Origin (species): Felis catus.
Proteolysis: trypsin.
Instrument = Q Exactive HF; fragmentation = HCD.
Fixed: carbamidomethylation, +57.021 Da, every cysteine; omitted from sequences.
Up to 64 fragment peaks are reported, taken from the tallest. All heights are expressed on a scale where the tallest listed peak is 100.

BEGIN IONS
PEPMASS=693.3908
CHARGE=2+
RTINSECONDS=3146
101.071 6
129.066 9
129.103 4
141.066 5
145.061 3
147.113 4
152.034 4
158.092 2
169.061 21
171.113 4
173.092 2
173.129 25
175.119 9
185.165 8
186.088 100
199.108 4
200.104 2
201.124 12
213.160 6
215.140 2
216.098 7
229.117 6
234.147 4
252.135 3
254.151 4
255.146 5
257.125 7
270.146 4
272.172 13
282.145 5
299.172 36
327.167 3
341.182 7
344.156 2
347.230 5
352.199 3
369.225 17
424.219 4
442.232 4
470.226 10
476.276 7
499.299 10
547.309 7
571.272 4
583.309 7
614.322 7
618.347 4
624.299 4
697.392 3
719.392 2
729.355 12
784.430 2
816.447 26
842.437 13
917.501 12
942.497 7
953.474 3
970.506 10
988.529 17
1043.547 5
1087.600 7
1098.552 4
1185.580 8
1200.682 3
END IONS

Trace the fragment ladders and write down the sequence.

The uncharged mass of the precursor at m/z 693.3908 (2+) is 1384.767 Da.

Reading from the C-terminal end, the y series starts at water plus a proton (19.018):
y1 147.113: +128.095 = K
y2 234.147: +87.034 = S
y3 347.230: +113.083 = L/I
y4 476.276: +129.046 = E
y5 547.309: +71.033 = A
y6 618.347: +71.038 = A
y7 719.392: +101.045 = T
y8 816.447: +97.055 = P
y9 917.501: +101.054 = T
y10 988.529: +71.028 = A
y11 1087.600: +99.071 = V
y12 1200.682: +113.082 = L/I
From the final y ion to the whole peptide (MH+): 185.09 = perhaps A + N, or G + Q (order unknown)

b ions: N-terminus first, starting mass one proton (1.007):
b2 186.088: +185.081 = perhaps A + N, or G + Q (order unknown)
b3 299.172: +113.084 = L/I

That gives [185.081]LVATPTAAELSK; these steps do not settle the rest. I and L are not distinguished.

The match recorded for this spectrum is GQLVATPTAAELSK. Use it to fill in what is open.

GQ weighs 185.080, for the gap of 185.081.
Total: 1384.756 Da calculated, 1384.767 Da from the precursor.

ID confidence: almost certain
Peak annotations: imm(Q) 101.071 | y1-H2O 129.103 | y1 147.113 | a2 158.092 | b2-NH3 169.061 | internal VA 171.113 | internal AT 173.092 | internal LS-CO 173.129 | internal LV-CO 185.165 | b2 186.088 | internal TP 199.108 | internal LS 201.124 | internal LV 213.160 | y2 234.147 | internal ATP-H2O 252.135 | internal ATP 270.146 | b3-NH3 282.145 | b3 299.172 | internal PTAA 341.182 | y3 347.230 | internal PTAAE 470.226 | y4 476.276 | y5 547.309 | internal PTAAEL 583.309 | y6 618.347 | y7 719.392 | y8 816.447 | y9 917.501 | y10 988.529 | y11 1087.600 | y12 1200.682